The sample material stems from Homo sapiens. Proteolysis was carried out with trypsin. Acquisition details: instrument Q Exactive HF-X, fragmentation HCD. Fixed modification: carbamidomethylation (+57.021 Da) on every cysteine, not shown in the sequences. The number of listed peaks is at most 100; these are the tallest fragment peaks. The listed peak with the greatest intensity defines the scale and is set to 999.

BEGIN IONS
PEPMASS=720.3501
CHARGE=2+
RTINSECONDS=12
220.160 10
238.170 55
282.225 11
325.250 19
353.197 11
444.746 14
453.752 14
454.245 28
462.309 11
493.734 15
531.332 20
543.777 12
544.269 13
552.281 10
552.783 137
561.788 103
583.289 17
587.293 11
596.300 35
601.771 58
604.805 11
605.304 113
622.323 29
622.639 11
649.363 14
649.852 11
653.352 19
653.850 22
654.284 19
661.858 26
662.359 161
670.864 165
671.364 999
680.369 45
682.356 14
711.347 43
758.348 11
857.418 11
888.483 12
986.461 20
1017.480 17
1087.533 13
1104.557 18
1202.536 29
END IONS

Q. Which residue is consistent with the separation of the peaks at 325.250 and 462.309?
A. The peaks are 137.059 apart, matching histidine (H) with residue mass 137.059.

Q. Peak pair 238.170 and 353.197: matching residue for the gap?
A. The match is aspartate (D): gap 115.027, residue mass 115.027.

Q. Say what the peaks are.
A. parent-H3PO4²⁺ at 671.364, b9-H3PO4²⁺ at 552.783, b9²⁺ at 601.771, y2 at 238.170, parent-H2O²⁺ at 711.347, b10-H3PO4²⁺ at 596.300, b9 at 1202.536, y4 at 454.245, b7 at 986.461, b4-H3PO4 at 531.332, b2 at 325.250, b9-H3PO4 at 1104.557, y9-H3PO4 at 1017.480, y5 at 583.289, b7²⁺ at 493.734, b7-H3PO4²⁺ at 444.746, y6 at 682.356, b7-H3PO4 at 888.483, b6 at 857.418, b5 at 758.348, b3 at 462.309, y3 at 353.197, y2-H2O at 220.160

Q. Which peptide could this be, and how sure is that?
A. {"R[Label:13C(6)]R[Label:13C(6)]HS[Phospho]EVETDSK[Label:2H(4)]": "90%"}

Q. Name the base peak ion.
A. m/z 671.364 is identified as parent-H3PO4²⁺, representing the whole peptide after loss of phosphoric acid.